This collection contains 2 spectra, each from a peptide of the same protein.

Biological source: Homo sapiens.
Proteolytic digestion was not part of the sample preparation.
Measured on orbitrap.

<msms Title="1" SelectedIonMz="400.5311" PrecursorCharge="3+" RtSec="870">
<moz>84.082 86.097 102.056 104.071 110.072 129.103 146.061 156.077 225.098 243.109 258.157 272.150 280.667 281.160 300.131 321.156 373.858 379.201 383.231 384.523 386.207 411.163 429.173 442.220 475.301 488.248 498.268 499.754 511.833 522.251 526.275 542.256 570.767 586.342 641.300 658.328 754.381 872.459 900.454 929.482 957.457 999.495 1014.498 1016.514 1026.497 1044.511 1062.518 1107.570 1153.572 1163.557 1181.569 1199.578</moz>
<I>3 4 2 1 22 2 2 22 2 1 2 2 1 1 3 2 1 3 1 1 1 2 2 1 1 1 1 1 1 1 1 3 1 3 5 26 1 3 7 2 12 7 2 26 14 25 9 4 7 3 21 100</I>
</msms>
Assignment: RTREDIEGSH
Chance of being right: 0.99
Could also be: none in contention
Assignments: p at 1199.578, a9 at 1016.514, b5 at 658.328, b9 at 1044.511, H immonium at 110.072, y1 at 156.077, b9-H2O at 1026.497, b7 at 900.454, b5-NH3 at 641.300, L/I immonium at 86.097, y3 at 300.131, a7 at 872.459, y5 at 542.256, y4-H2O at 411.163, b5-NH3++ at 321.156, E immonium at 102.056, y4 at 429.173, y2-H2O at 225.098, b4++ at 272.150, b2 at 258.157, b6-NH3 at 754.381, y9++ at 522.251, b7-NH3++ at 442.220, b6++ at 386.207, y2 at 243.109, b4-NH3 at 526.275

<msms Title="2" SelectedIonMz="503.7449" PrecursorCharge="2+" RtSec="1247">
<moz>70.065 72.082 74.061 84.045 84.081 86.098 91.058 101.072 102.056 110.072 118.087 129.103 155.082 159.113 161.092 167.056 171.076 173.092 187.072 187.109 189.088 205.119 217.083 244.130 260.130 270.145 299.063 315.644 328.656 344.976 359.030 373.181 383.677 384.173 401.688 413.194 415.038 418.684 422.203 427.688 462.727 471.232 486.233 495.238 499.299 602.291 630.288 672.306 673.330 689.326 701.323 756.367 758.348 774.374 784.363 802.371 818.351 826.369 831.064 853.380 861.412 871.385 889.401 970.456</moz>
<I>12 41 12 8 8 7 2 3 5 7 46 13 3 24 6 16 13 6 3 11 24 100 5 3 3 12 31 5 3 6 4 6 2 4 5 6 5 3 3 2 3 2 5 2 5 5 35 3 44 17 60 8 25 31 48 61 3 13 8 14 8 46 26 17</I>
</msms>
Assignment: SEREQATSV
Chance of being right: 0.99
Could also be: none in contention
Assignments: y2 at 205.119, b7 at 802.371, b6 at 701.323, b7-H2O at 784.363, y1 at 118.087, b8-H2O at 871.385, a6 at 673.330, V immonium at 72.082, b5 at 630.288, a7 at 774.374, b8 at 889.401, a2 at 189.088, T immonium at 74.061, y2-H2O at 187.109, a8 at 861.412, E-H2O immonium at 84.045, b3 at 373.181, int(AT) at 173.092, a5 at 602.291, b7++ at 401.688, E immonium at 102.056, b5++ at 315.644, b2 at 217.083, int(AT-H2O) at 155.082, Q immonium at 101.072, p-NH3++ at 495.238

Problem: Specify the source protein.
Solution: E3 ubiquitin-protein ligase RNF123 (RNF123, Q5XPI4).

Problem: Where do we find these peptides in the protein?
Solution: RTREDIEGSH (715-724), SEREQATSV (1166-1174).

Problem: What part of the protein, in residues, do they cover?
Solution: The peptides cover 19 of the 1314 residues, i.e. 1%.